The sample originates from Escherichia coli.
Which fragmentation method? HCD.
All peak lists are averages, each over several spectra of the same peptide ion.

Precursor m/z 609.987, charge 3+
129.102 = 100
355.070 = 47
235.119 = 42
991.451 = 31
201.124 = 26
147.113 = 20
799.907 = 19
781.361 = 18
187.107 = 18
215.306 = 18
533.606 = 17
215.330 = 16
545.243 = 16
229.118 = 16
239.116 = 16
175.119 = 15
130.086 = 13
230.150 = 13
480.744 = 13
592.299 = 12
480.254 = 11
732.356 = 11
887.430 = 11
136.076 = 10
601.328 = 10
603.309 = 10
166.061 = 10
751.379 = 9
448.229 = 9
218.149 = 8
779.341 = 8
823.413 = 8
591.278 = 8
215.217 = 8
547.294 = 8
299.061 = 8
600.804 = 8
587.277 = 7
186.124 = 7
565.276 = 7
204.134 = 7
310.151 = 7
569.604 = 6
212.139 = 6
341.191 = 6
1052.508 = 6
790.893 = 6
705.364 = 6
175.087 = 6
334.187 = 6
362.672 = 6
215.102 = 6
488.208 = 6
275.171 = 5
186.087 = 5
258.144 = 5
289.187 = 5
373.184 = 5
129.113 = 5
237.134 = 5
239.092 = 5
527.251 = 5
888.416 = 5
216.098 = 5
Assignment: TKPHVNVGTIGHVDHGK(+31.99)
Confidence: fairly confident
Mods: dioxidation on K17 | Explained intensity: 15% | Order not shown by the fragments: T1-K2, H4-V7, G8-I10, H15-K17
Assignments: 212.139 (b2-H2O); 230.150 (b2); 362.672 (y6++); 373.184 (y3); 488.208 (y4); 533.606 (y15+++); 587.277 (y5); 751.379 (y14++); 781.361 (y7); 790.893 (y15-H2O++); 799.907 (y15++); 1052.508 (y10)